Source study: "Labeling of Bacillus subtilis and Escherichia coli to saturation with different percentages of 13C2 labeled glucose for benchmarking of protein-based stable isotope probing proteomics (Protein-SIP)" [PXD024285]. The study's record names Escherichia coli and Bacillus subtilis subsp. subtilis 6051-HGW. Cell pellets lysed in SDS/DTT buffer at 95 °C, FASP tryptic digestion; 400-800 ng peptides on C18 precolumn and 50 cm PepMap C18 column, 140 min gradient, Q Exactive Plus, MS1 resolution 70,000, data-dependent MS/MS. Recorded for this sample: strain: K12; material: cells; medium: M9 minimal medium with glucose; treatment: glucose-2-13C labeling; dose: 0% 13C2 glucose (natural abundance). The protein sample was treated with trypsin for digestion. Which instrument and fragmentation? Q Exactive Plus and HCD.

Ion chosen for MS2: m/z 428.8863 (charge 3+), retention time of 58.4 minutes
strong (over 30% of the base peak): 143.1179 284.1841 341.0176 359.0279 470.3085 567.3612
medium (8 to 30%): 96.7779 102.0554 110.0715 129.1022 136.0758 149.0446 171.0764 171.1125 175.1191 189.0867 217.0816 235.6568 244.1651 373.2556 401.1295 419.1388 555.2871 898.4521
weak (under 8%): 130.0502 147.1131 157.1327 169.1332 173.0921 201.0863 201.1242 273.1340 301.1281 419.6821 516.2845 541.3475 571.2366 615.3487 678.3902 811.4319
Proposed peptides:
1) AVTDSDEPPVVR (prob. 99%)
Modified residues: none; Formula: C54H89N15O21; Monoisotopic mass: 1283.6357 Da; Mass error: +1.0 ppm; Intensity explained: 63%; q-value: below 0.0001; Protein match: Tryptophan--tRNA ligase (trpS, P67589); Protein positions: 223-234; Observed mass: 1283.637 Da; Residues whose order the peaks leave open: A1-V2, T3-S5, D6-E7
Interpreted peaks:
y4: 470.3085
y5: 567.3612
a2: 143.1179
y5 2+: 284.1841
imm. E: 102.0554
y1: 175.1191
int TD: 217.0816
b2: 171.1125
y4 2+: 235.6568
a3: 244.1651
int TDSD: 419.1388
int TD-CO: 189.0867
y3: 373.2556
y6-H2O: 678.3902
y7: 811.4319
int VT: 201.1242
b6-H2O: 571.2366